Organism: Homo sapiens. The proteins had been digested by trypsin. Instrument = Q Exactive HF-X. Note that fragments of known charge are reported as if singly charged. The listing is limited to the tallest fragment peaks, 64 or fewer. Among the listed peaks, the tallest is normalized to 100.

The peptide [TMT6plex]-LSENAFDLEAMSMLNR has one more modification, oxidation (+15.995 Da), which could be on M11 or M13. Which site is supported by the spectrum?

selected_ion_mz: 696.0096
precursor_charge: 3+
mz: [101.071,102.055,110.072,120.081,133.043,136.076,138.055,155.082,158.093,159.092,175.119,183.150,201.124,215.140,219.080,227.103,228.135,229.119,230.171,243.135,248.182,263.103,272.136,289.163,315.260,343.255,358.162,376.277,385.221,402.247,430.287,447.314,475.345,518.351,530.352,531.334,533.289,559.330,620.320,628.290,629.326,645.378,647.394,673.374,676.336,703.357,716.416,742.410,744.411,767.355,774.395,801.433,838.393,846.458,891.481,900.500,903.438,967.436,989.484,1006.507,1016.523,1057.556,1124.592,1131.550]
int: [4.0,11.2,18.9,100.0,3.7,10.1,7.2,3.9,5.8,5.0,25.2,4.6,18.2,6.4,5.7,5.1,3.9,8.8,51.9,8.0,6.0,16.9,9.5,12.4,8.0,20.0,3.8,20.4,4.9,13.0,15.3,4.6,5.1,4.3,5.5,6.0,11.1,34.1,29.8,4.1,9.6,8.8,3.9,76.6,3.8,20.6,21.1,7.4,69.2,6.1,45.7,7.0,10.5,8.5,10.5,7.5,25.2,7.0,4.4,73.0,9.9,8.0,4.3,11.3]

Localization to M11 is in line with y4 at 533.289 and y5 at 620.320; localization to M13 is not. Assigned site M11: [TMT6plex]-LSENAFDLEAM[Oxidation]SMLNR.

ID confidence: 99%
Labelled peaks: 102.055 E immonium, 120.081 F immonium, 158.093 y1-NH3, 175.119 y1, 201.124 int(DL-CO), 215.140 int(LE-CO), 219.080 int(AM[Oxidation]), 228.135 int(LN), 229.119 int(DL), 230.171 cleaved tag, 243.135 int(LE), 263.103 int(FD), 272.136 y2-NH3, 289.163 y2, 315.260 a1, 343.255 b1, 358.162 int(DLE), 385.221 y3-NH3, 402.247 y3, 430.287 b2, 531.334 a3, 533.289 y4, 559.330 b3, 620.320 y5, 645.378 a4, 673.374 b4, 703.357 y6-CH4SO, 716.416 a5, 744.411 b5, 767.355 y6, 774.395 y7-CH4SO, 838.393 y7, 891.481 b6, 903.438 y8-CH4SO, 967.436 y8, 989.484 b7-NH3, 1006.507 b7, 1016.523 y9-CH4SO, 1131.550 y10-CH4SO